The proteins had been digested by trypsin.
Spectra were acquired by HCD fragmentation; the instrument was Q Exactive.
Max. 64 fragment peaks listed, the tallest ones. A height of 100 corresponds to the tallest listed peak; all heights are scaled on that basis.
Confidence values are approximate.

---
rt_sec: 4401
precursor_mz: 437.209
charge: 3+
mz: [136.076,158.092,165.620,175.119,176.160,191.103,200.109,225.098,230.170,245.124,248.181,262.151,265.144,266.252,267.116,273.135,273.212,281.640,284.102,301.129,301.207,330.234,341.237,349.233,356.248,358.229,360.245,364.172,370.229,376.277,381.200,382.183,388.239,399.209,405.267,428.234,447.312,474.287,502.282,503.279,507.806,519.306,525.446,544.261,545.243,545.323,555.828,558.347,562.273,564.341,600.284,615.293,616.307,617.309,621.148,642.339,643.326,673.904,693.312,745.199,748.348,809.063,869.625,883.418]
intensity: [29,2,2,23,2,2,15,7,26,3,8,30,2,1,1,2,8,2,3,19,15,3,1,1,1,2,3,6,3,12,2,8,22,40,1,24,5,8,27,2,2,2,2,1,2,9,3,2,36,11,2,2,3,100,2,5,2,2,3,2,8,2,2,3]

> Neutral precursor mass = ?
That works out to 1308.605 Da: (m/z − 1.00728) × 3.

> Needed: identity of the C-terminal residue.
Arginine, R.

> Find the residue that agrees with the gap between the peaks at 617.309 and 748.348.
Subtraction gives 131.039, which matches the residue mass of methionine (M) (131.040).

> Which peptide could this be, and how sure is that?
[TMT6plex]-ASNDMYHSR, 99%

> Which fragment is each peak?
immonium Y (136.08); y1-NH3 (158.09); y1 (175.12); y3-H2O²⁺ (191.10); y3²⁺ (200.11); int HS (225.10); tag ion (230.17); y2-NH3 (245.12); y2 (262.15); int YH-CO (273.14); a1 (273.21); y4²⁺ (281.64); int YH (301.13); b1 (301.21); a2 (360.25); b2-H2O (370.23); y3-H2O (381.20); y3-NH3 (382.18); b2 (388.24); y3 (399.21); a3 (474.29); b3 (502.28); y4-H2O (544.26); y4-NH3 (545.24); y4 (562.27); b4-NH3 (600.28); b4 (617.31); y5 (693.31); b5 (748.35)

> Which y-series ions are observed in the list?
y1, y2, y3, y4 and y5.

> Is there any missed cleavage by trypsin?
No.